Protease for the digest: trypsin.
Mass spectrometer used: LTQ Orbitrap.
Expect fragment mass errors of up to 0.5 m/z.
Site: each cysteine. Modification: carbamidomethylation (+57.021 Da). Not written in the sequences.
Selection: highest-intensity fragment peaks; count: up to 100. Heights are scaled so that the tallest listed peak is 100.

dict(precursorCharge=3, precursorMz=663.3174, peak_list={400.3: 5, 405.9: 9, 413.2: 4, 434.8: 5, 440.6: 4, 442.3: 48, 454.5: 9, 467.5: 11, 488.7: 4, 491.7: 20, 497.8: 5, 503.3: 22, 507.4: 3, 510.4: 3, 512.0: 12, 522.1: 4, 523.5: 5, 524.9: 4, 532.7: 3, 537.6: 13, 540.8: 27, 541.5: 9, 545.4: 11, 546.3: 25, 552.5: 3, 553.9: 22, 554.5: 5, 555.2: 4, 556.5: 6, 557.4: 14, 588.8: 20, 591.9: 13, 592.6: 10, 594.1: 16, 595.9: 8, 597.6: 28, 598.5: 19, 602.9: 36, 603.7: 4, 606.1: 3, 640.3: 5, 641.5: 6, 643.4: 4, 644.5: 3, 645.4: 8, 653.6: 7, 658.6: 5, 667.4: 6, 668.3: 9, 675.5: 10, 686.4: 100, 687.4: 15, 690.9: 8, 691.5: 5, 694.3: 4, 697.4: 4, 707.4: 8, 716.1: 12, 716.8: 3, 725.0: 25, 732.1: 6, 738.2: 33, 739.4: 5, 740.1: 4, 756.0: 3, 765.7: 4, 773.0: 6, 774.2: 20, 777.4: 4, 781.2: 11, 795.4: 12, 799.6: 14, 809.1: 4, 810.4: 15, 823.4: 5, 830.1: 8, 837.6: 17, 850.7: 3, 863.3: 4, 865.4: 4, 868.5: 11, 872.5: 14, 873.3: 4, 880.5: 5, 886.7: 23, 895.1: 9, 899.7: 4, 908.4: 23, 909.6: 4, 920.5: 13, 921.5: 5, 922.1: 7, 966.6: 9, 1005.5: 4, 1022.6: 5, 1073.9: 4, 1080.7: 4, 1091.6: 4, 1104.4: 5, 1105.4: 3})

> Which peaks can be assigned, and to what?
442.3 y4, 557.4 y5, 686.4 y6, 799.6 y7, 966.6 y8, 540.8 y9++, 597.6 y10++, 675.5 y12++, 553.9 y14+++, 886.7 y15++, 738.2 b6, 795.4 b7, 908.4 b8, 1022.6 b9, 512.0 b9++, 774.2 b13++, 668.3 y6-H2O, 837.6 y15-H3PO4++, 895.1 y16-H3PO4++, 413.2 b4-H3PO4, 640.3 b6-H3PO4, 697.4 b7-H3PO4, 810.4 b8-H3PO4, 405.9 b8-H3PO4++, 546.3 b10-H3PO4++, 602.9 b11-H3PO4++, 667.4 b12-H3PO4++, 725.0 b13-H3PO4++, 687.4 y6 M+1, 909.6 b8 M+1

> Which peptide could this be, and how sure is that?
1. TDIT(ph)KVGLNS(ph)IEDPVVK - 95%

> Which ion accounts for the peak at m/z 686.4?
Identity of m/z 686.4: y6 - the last 6 residues (EDPVVK), charge 1+.

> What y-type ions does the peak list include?
y4, y5, y6, y7, y8, y9, y10, y12, y14 and y15.